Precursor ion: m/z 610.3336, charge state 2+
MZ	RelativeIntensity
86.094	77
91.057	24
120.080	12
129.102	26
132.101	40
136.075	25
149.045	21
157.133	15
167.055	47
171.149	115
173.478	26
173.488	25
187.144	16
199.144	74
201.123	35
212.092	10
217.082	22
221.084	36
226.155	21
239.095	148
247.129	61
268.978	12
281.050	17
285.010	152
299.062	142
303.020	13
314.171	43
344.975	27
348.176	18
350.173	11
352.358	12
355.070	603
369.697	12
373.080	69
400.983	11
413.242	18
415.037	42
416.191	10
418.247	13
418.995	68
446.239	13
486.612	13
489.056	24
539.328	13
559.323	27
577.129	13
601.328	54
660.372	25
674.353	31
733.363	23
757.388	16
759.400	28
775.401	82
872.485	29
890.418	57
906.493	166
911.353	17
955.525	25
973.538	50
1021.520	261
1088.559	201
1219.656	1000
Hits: {"VVDPKGYLTDL": "99%"}
PTMs: none | Molecular formula: C56H90N12O18 | Calculated monoisotopic mass: 1218.6496 Da | Precursor error: +2.5 ppm | Matched intensity: 54% | Bonds covered: 6 of 10 | Species: Homo sapiens | Neutral mass: 1218.653 Da | Order not fixed by the main ion series: P4-Y7
Matched peaks:
y1: 132.101
y2: 247.129
y3: 348.176
y8: 906.493
y9: 1021.520
b2: 199.144
b3: 314.171
b7: 759.400
b8: 872.485
b9: 973.538
b10: 1088.559
b9-H2O: 955.525
a2: 171.149
prec-H2O++: 601.328
prec: 1219.656
internal-PKGY: 446.239
internal-PKGYL: 559.323
internal-PKGYLT: 660.372
L/I immonium: 86.094
Y immonium: 136.075

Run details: Material from Homo sapiens was analysed. The sample: run type: fraction series; strain: SK-N-MC expressing HLA-A*02:01; material: cells; health: Ewing sarcoma; treatment: untreated; extract: HLA class I peptides (bb7.2 immunoprecipitation); fraction: 4. There was no protease digestion in this experiment. Run on Orbitrap Fusion.